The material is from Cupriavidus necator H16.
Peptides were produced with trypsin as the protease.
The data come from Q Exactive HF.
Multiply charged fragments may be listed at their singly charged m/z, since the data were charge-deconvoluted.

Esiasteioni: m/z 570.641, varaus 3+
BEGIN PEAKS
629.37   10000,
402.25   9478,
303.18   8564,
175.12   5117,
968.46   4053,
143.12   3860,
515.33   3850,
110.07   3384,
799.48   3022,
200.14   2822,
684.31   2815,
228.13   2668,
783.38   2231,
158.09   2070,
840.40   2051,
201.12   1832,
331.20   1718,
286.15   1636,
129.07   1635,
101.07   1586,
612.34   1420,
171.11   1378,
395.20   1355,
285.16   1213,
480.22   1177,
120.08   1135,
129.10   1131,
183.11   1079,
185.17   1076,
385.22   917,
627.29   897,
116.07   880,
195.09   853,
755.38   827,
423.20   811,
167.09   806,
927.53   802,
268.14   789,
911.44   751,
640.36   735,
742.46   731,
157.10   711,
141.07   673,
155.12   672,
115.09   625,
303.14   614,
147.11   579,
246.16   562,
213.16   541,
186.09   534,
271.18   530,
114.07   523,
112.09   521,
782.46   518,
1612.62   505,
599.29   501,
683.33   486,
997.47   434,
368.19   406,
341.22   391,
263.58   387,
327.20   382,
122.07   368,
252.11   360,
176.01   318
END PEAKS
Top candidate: DLGHGFGVGAGLNLVGAR - high, 99%
Elemental formula: C75H120N24O22; Calculated mass: 1708.9009 Da; Cleavages seen: 14 of 17; Neutral mass: 1708.901 Da
Peak annotations: 101.07 = GA-CO internal, 110.07 = immonium H, 112.09 = immonium R-NH3, 120.08 = immonium F, 129.07 = GA internal, 129.10 = GV-CO internal, 143.12 = LG-CO internal, 157.10 = GV internal, 158.09 = y1-NH3, 167.09 = GH-CO internal, 171.11 = LG internal, 175.12 = y1, 185.17 = LV-CO internal, 186.09 = GAG internal, 195.09 = GH internal, 200.14 = LN-CO internal, 201.12 = a2, 213.16 = LV internal, 228.13 = LN internal, 246.16 = y2, 252.11 = GHG internal, 285.16 = GLN internal, 286.15 = y3-NH3, 303.18 = y3, 327.20 = NLV internal, 341.22 = LNL internal, 385.22 = y4-NH3, 395.20 = a4, 402.25 = y4, 423.20 = b4, 480.22 = b5, 515.33 = y5, 599.29 = a6, 612.34 = y6-NH3, 627.29 = b6, 629.37 = y6, 684.31 = b7, 742.46 = y7, 755.38 = a8, 782.46 = y8-NH3, 783.38 = b8, 799.48 = y8, 840.40 = b9, 911.44 = b10, 927.53 = y10, 968.46 = b11